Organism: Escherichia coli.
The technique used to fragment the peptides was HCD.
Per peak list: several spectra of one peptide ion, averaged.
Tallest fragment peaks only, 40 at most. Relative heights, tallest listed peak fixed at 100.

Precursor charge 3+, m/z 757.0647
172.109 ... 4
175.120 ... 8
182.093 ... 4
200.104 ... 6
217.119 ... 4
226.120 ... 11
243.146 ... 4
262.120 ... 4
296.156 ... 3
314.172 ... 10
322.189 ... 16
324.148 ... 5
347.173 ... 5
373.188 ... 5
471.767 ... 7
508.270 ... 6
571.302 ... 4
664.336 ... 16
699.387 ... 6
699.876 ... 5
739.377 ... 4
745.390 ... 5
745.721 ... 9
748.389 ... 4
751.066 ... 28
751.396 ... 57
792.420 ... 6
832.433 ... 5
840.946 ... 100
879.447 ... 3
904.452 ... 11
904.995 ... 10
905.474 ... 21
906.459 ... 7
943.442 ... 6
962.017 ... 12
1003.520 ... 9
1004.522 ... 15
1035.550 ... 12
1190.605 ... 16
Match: QAFNKPGELNIDRVNAQQAR (prob. 0.90)
PTMs: none
Chemical formula: C96H157N33O31
Calculated monoisotopic mass: 2268.1723 Da
Cleavages seen: 8 of 19
Source protein: DNA topoisomerase 1 (topA, P06612)
Location: 149-168
Annotation: 172.109 a2, 175.120 y1, 182.093 b2-H2O, 200.104 b2, 243.146 internal NK, 262.120 internal FN, 347.173 b3, 471.767 y8++, 571.302 b5-H2O, 664.336 b12++, 699.387 y12++, 751.066 parent-H2O+++, 751.396 parent-NH3+++, 792.420 y14++, 832.433 y15-NH3++, 840.946 y15++, 904.995 y16++, 962.017 y17++, 1003.520 b18-H2O++, 1035.550 y18++